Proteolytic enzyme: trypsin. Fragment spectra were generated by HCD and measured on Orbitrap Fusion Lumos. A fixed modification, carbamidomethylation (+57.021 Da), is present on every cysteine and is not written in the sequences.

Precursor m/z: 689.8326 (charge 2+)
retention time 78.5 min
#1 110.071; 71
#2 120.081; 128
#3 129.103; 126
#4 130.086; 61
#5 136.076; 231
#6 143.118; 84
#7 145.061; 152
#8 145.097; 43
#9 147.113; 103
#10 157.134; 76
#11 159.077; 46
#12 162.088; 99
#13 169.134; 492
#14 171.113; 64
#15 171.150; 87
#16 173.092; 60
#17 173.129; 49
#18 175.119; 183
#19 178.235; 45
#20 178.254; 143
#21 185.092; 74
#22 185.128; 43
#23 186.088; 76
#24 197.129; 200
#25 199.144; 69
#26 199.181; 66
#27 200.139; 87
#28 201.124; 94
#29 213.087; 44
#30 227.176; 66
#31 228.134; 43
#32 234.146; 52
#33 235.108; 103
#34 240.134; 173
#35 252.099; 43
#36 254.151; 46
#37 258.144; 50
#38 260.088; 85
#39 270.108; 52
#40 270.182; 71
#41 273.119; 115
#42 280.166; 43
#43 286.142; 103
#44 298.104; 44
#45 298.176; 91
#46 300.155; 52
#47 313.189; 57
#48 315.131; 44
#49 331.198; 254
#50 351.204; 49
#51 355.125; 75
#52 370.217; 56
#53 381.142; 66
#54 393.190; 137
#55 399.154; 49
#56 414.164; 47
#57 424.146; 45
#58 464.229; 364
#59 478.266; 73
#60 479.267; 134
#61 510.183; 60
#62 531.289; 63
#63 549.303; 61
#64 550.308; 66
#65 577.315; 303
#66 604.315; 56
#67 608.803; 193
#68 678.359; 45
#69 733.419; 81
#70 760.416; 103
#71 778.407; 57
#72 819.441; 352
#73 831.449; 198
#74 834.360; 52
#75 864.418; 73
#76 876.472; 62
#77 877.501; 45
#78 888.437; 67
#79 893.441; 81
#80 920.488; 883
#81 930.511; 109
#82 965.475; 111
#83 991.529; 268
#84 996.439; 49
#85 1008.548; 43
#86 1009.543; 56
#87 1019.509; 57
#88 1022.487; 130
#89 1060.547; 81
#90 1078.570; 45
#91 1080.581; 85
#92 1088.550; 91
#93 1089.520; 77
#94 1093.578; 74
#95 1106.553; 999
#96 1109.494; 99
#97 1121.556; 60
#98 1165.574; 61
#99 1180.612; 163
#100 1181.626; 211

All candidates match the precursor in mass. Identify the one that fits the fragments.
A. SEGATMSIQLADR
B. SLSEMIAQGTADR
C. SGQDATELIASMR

C = SGQDATELIASMR.

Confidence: very likely, 90%
Annotation: 1106.55: y(10) | 920.49: y(8) | 464.23: y(4) | 819.44: y(7) | 577.32: y(5) | 991.53: y(9) | 608.80: y(11)-H2O^2 | 175.12: y(1) | 145.06: b(2) | 393.19: y(3) | 273.12: b(3) | 1088.55: y(10)-H2O | 1089.52: y(10)-NH3 | 315.13: int QDA
Probable co-eluting peptide: DGIYVAGVFQGPR, 2+, precursor 689.86. Ions: 286.14: b(3) | 760.42: y(7) | 831.45: y(8) | 930.51: y(9) | 1093.58: y(10)